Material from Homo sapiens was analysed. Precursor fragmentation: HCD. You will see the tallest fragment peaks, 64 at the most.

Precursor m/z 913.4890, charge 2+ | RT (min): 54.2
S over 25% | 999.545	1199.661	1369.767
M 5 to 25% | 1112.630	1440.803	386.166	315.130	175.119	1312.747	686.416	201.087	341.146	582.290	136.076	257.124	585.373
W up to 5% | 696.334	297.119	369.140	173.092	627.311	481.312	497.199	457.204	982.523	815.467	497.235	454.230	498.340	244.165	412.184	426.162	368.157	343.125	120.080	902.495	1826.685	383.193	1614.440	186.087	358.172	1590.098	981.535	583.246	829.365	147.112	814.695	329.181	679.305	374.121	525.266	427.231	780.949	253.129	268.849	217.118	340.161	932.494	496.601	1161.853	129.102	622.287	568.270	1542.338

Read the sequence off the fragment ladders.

From precursor m/z 913.4890 and charge 2+, the neutral mass comes to 1824.963 Da.

Beginning at water plus a proton (19.018), read the y ions from the C-terminus:
y1 175.119: +156.101 = R
y ion 498.340: +323.221 = an open gap
y ion 585.373: +87.033 = S
y ion 686.416: +101.043 = T
y ion 815.467: +129.051 = E
y ion 902.495: +87.028 = S
y ion 999.545: +97.050 = P
y ion 1112.630: +113.085 = L/I
y ion 1199.661: +87.031 = S
y ion 1312.747: +113.086 = L/I
y ion 1369.767: +57.020 = G
y ion 1440.803: +71.036 = A
Delta mass, final y ion to intact peptide (MH+): 385.17 = an open gap

b ions: N-terminus first, starting mass one proton (1.007):
b2 201.087: +200.080 = a gap, perhaps A + E
b3 315.130: +114.043 = N
b4 386.166: +71.036 = A
b5 457.204: +71.038 = A
b7 627.311: +170.107 = a gap, perhaps A + V, or G + L/I

From these steps alone: <200.080>NAAGLSLPSETS<323.221>R. I and L are not distinguished.

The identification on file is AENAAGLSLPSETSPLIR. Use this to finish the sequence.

200.080: AE, 200.080 by calculation
323.221: PLI, 323.221 by calculation
Its calculated mass is 1824.958 Da, and the precursor gives 1824.963.

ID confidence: 99%
Labelled peaks: 999.545 -> y9 | 1199.661 -> y11 | 1369.767 -> y13 | 1112.630 -> y10 | 1440.803 -> y14 | 386.166 -> b4 | 315.130 -> b3 | 175.119 -> y1 | 1312.747 -> y12 | 686.416 -> y6 | 201.087 -> b2 | 257.124 -> internal NAA | 585.373 -> y5 | 696.334 -> b8-H2O | 297.119 -> b3-H2O | 369.140 -> b4-NH3 | 173.092 -> a2 | 627.311 -> b7 | 481.312 -> y4-NH3 | 497.199 -> b6-NH3 | 457.204 -> b5 | 982.523 -> y9-NH3 | 815.467 -> y7 | 498.340 -> y4 | 368.157 -> b4-H2O | 902.495 -> y8 | 186.087 -> internal NA | 358.172 -> a4 | 981.535 -> y9-H2O | 329.181 -> internal AGLS